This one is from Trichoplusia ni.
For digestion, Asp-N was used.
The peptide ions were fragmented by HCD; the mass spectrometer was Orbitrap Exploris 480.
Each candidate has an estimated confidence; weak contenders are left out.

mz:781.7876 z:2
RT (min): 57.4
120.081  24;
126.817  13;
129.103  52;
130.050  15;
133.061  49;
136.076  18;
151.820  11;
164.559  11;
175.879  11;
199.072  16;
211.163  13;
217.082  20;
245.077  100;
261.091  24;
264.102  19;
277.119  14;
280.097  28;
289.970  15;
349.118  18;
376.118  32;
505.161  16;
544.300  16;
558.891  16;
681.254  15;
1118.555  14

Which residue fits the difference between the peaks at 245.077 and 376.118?
The step is 131.041; methionine (M) has residue mass 131.040 and matches it.

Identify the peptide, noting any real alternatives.
* DEMEFTEAESNM[Oxidation]N (confidence 99%)

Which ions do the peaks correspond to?
120.08	immonium F
133.06	y1
217.08	a2
245.08	b2
261.09	EM internal
277.12	EF internal
280.10	y2
349.12	SNM[Oxidation] internal
376.12	b3
505.16	b4
681.25	y6

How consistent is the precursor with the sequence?
Since the calculated m/z is 781.7847, the error works out to +3.7 ppm.

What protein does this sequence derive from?
Tubulin beta chain (LOC113494443, A0A7E5VK44), residues 404 to 416; the same sequence is also encoded elsewhere (other genes: 4).